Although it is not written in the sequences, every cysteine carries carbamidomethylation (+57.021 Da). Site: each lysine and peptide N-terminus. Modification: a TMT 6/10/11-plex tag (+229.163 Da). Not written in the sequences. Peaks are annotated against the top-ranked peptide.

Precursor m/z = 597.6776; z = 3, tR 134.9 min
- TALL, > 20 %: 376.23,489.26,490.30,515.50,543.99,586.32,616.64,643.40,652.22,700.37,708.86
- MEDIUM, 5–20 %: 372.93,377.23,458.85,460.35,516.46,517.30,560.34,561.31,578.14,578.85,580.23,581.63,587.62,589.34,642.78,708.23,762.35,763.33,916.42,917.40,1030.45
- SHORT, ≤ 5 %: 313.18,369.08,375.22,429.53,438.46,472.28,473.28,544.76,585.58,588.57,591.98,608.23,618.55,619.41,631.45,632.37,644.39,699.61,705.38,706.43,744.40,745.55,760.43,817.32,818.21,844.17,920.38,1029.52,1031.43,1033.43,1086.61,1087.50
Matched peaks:
* 376.23 = y1
* 377.23 = y1 isotope
* 438.46 = y6++
* 458.85 = b6++
* 472.28 = y2-NH3
* 489.26 = y2
* 490.30 = y2 isotope
* 515.50 = b7++
* 543.99 = b8++
* 578.14 = b9-H2O++
* 587.62 = b9++
* 616.64 = y9++
* 618.55 = y3
* 619.41 = y3 isotope
* 642.78 = b10-H2O++
* 652.22 = b10++
* 705.38 = y4
* 708.86 = b11++
* 744.40 = y5-H2O
* 762.35 = y5
* 817.32 = b5
* 916.42 = b6
* 1029.52 = b7
Candidates, best first:
#1 DLTEEVIGSELK, very high
Chemical formula: C73[13C]8H137N15[15N]2O27
Theoretical neutral mass: 1790.0079 Da
Error: +1.7 ppm
Matched intensity: 66%
Backbone bonds with an ion: 8 of 11
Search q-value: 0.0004
Source protein: Sialidase-3 (NEU3, Q9UQ49)
Taxon: Homo sapiens
Stretches of unproven order: D1-T3

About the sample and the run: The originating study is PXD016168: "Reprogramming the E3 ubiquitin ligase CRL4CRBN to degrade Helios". Sample from Homo sapiens. Experimental condition: run type: fraction series; strain: Jurkat; material: cells; health: T-cell acute lymphoblastic leukemia cell line; time: 4 hours; tmt channels: vehicle (DMSO) x3, ALV1 1 µM, ALV2 1 µM; fraction: 1. Protein cleavage by trypsin. MS2 spectra: CID, acquired on Orbitrap Fusion Lumos. Expect fragment mass errors of up to 0.5 m/z.